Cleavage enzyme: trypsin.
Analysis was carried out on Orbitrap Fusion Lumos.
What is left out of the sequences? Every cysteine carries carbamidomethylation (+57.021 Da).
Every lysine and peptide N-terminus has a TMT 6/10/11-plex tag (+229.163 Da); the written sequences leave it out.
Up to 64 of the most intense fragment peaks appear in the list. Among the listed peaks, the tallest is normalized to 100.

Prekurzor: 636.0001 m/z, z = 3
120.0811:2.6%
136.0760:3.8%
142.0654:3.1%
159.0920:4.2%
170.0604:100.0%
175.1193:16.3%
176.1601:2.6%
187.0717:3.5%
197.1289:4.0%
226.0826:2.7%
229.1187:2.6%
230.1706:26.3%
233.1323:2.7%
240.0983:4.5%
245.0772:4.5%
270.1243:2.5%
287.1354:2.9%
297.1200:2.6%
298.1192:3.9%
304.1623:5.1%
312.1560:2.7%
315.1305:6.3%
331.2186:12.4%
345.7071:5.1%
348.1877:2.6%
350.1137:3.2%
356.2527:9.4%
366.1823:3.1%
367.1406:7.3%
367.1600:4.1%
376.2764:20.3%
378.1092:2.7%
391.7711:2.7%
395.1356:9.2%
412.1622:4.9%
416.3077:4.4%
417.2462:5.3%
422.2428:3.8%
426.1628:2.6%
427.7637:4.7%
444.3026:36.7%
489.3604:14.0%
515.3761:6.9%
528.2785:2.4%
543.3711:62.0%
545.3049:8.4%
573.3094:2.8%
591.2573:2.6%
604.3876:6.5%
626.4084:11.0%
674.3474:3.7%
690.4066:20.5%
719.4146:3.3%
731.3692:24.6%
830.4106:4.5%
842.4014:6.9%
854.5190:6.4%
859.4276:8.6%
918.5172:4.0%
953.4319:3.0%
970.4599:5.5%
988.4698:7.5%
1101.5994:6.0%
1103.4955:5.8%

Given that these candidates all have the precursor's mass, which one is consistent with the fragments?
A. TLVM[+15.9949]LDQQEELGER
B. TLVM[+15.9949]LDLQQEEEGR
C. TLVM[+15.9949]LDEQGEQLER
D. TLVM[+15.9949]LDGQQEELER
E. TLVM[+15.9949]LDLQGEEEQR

Selected: C, TLVM[+15.9949]LDEQGEQLER.

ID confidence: secure
Peaks accounted for: 175.12 y1; 187.07 int GE; 229.12 int LD; 230.17 tag ion; 245.08 int DE; 287.14 y2-NH3; 297.12 int EQG-H2O; 304.16 y2; 315.13 int EQG; 331.22 b1; 416.31 a2; 417.25 y3; 444.30 b2; 515.38 a3; 528.28 y4-NH3; 543.37 b3; 545.30 y4; 626.41 b4-CH4SO; 674.35 y5; 690.41 b4; 731.37 y6; 842.40 y7-NH3; 854.52 b6-CH4SO; 859.43 y7; 918.52 b6; 970.46 y8-H2O; 988.47 y8; 1103.50 y9